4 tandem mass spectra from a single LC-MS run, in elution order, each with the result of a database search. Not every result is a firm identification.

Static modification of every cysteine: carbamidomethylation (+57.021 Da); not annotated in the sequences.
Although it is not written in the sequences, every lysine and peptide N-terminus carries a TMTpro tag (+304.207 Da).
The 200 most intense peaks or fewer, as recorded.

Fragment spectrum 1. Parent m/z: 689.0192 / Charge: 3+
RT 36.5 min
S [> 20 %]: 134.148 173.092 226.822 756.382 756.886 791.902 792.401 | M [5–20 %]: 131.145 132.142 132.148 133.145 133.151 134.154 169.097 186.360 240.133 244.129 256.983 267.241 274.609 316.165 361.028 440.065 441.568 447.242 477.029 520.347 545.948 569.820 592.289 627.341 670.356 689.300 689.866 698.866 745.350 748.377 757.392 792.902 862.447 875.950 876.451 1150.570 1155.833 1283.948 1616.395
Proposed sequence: GDDNKNSGDAPAAAPG
Match confidence: 99%
Bond coverage: 9 of 15
Assigned peaks:
- 173.092: y2
- 244.129: y3
- 592.289: b3
- 569.820: b5(2+)
- 670.356: b7(2+)
- 698.866: b8(2+)
- 756.382: b9(2+)
- 791.902: b10(2+)
- 875.950: b12(2+)
- 240.133: internal-APA
- 131.145: reporter ion
- 132.142: reporter ion
- 132.148: reporter ion
- 133.145: reporter ion
- 133.151: reporter ion
- 134.148: reporter ion
- 134.154: reporter ion
- 756.886: b9(2+) iso1
- 757.392: b9(2+) iso2
- 792.401: b10(2+) iso1
- 792.902: b10(2+) iso2
- 876.451: b12(2+) iso1

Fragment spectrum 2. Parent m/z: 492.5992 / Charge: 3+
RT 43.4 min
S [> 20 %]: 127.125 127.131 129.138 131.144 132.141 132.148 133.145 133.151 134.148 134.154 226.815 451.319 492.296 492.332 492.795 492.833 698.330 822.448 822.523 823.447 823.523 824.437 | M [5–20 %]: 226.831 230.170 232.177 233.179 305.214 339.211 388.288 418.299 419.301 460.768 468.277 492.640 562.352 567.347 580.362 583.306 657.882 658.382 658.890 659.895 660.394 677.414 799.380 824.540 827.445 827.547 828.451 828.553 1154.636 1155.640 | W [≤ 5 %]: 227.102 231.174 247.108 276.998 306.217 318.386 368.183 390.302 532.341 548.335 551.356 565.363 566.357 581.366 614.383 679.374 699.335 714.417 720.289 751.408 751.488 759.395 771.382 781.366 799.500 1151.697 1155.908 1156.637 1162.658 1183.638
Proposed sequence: YN[Deamidated]DTPEK
Match confidence: 99%
Bond coverage: 6 of 6
Assigned peaks:
- 451.319: y1
- 580.362: y2
- 677.414: y3
- 339.211: y3(2+)
- 468.277: b1
- 583.306: b2
- 698.330: b3
- 799.380: b4
- 562.352: y2-18
- 781.366: b4-18
- 771.382: a4
- 305.214: whole tag
- 127.125: reporter ion
- 127.131: reporter ion
- 129.138: reporter ion
- 131.144: reporter ion
- 132.141: reporter ion
- 132.148: reporter ion
- 133.145: reporter ion
- 133.151: reporter ion
- 134.148: reporter ion
- 134.154: reporter ion
- 306.217: whole tag iso1
- 581.366: y2 iso1
- 699.335: b3 iso1

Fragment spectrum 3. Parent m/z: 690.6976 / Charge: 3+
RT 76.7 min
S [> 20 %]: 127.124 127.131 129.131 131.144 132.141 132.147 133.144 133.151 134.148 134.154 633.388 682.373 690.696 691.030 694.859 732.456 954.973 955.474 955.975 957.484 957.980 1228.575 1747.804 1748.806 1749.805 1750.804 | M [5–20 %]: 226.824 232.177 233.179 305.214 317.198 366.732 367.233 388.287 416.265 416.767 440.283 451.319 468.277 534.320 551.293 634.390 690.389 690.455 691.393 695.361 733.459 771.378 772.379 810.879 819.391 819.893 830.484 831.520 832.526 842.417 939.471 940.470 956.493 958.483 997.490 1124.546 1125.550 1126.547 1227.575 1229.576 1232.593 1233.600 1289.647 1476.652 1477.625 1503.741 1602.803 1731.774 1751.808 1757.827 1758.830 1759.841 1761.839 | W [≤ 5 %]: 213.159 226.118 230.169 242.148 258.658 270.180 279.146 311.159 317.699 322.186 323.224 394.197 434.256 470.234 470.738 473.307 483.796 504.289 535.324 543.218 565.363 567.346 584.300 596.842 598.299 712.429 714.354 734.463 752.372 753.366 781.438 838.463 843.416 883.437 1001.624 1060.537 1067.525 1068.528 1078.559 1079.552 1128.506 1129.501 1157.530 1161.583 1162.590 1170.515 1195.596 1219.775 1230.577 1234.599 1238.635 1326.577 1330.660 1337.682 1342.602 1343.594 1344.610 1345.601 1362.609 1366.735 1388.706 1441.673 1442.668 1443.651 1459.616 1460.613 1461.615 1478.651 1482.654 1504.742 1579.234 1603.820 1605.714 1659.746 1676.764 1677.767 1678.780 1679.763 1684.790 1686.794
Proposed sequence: unknown

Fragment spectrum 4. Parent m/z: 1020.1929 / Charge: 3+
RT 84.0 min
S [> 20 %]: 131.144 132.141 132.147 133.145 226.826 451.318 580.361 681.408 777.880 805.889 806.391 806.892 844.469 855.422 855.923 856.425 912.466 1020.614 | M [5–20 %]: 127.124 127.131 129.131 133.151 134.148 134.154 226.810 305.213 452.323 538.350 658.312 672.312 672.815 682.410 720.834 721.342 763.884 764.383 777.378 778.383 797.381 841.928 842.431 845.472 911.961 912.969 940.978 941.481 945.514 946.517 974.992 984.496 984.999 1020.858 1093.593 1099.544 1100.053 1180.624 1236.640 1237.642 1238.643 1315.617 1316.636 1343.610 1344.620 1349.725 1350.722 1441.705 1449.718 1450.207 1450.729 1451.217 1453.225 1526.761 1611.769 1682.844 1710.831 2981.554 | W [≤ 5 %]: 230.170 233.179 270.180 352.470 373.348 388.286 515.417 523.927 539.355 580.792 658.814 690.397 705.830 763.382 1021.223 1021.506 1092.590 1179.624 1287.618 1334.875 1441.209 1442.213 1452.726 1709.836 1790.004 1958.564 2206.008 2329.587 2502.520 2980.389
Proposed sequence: YRYEED[Dehydrated]NSPLGVIGSFTYTEK
Match confidence: 35%
Other contenders: YRYEEDNS[Dehydrated]PLGVIGSFTYTEK [25%]; YRYEE[Dehydrated]DNSPLGVIGSFTYTEK [15%]; YRYE[Dehydrated]EDNSPLGVIGSFTYTEK [15%]
Same sequence; the site is what is uncertain.
Assigned peaks, assuming the first:
- 451.318: y1
- 580.361: y2
- 681.408: y3
- 844.469: y4
- 945.514: y5
- 1092.590: y6
- 1179.624: y7
- 1236.640: y8
- 1349.725: y9
- 1343.610: b8
- 672.312: b8(2+)
- 720.834: b9(2+)
- 777.378: b10(2+)
- 805.889: b11(2+)
- 1709.836: b12
- 855.422: b12(2+)
- 911.961: b13(2+)
- 1287.618: y20-17(2+)
- 797.381: b11-17(2+)
- 974.992: b15-18(2+)
- 1099.544: b17-17(2+)
- 1315.617: a8
- 270.180: internal-LGV
- 305.213: whole tag
- 127.124: reporter ion
- 127.131: reporter ion
- 129.131: reporter ion
- 131.144: reporter ion
- 132.141: reporter ion
- 132.147: reporter ion
- 133.145: reporter ion
- 133.151: reporter ion
- 134.148: reporter ion
- 134.154: reporter ion
- 452.323: y1 iso1
- 672.815: b8(2+) iso1
- 682.410: y3 iso1
- 721.342: b9(2+) iso1
- 806.391: b11(2+) iso1
- 806.892: b11(2+) iso2
- 845.472: y4 iso1
- 855.923: b12(2+) iso1
- 856.425: b12(2+) iso2
- 946.517: y5 iso1
- 1100.053: b17-17(2+) iso1
- 1180.624: y7 iso1
- 1237.642: y8 iso1
- 1238.643: y8 iso2
- 1344.620: b8 iso1
- 1350.722: y9 iso1
- 1710.831: b12 iso1

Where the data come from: Protein cleavage by trypsin. Which instrument? Orbitrap Fusion Lumos.